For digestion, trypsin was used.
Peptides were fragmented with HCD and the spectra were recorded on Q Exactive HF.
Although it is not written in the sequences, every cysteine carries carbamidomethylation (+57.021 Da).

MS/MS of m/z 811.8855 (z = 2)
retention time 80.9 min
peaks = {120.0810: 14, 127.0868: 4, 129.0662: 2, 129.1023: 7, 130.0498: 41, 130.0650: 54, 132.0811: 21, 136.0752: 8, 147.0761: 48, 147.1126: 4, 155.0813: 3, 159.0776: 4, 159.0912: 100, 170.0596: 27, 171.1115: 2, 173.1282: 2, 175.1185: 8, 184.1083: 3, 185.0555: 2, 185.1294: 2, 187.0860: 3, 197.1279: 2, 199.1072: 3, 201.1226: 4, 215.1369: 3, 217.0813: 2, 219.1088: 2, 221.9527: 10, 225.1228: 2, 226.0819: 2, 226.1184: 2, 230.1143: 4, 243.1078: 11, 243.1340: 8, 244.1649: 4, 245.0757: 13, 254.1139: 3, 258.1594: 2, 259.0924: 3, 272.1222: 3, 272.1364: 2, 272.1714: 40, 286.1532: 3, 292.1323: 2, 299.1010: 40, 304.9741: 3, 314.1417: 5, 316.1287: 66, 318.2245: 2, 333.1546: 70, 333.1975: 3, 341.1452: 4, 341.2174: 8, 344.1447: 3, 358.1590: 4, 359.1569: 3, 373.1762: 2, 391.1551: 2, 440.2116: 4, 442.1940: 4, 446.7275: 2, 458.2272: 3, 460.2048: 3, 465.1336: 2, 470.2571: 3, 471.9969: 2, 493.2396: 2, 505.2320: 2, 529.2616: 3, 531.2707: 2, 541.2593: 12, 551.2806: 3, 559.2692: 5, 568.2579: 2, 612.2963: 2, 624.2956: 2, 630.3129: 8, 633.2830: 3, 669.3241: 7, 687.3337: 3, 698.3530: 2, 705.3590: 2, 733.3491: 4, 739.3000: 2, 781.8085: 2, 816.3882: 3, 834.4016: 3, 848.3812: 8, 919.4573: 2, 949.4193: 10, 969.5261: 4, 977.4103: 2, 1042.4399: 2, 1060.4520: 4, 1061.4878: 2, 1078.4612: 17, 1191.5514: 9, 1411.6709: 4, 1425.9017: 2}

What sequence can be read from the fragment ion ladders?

Precursor m/z = 811.8855, charge = 2+, neutral mass = 1621.756 Da.

b series | from N-terminus | start H+ (1.007):
b2 199.1072: +198.0999 = a gap that fits P + T (order open)
b4 373.1762: +174.0690 = possibly S + S
b5 460.2048: +87.0286 = S
b6 559.2692: +99.0644 = V
b7 630.3129: +71.0437 = A
b8 687.3337: +57.0208 = G
b9 834.4016: +147.0679 = F
b10 949.4193: +115.0177 = D
b11 1078.4612: +129.0419 = E
b12 1191.5514: +113.0902 = L/I
Delta mass, final b ion to full peptide (MH+ minus water): 413.20 = a gap that this step does not resolve

These singly charged ions give only part of the sequence: {198.0999}{174.0690}SVAGFDEL{413.20}. L = Leu or Ile.

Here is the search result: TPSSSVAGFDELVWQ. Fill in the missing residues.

198.0999 = TP (calculated 198.100)
174.0690 = SS (calculated 174.064)
413.20 = VWQ (calculated 413.206)
Whole peptide: calculated 1621.762 Da, measured 1621.756.

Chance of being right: 99%
What each peak is: 159.09 (immonium W), 333.15 (y2), 316.13 (y2-NH3), 147.08 (y1), 130.05 (y1-NH3), 1078.46 (b11), 120.08 (immonium F), 245.08 (int DE), 541.26 (b6-H2O), 949.42 (b10), 1191.55 (b12), 243.13 (int EL), 630.31 (b7), 669.32 (b8-H2O), 559.27 (b6), 1060.45 (b11-H2O), 442.19 (b5-H2O), 358.16 (int DEL), 460.20 (b5), 254.11 (int PSS-H2O), 286.15 (int VW), 529.26 (int PSSSVA), 816.39 (b9-H2O), 834.40 (b9), 199.11 (b2), 272.12 (int PSS), 215.14 (int EL-CO), 458.23 (int PSSSV), 687.33 (b8), 359.16 (int PSSS), 171.11 (a2), 258.16 (int VW-CO), 612.30 (b7-H2O), 225.12 (int EL-H2O), 505.23 (int FDEL), 373.18 (b4), 217.08 (int DE-CO), 129.07 (y1-H2O)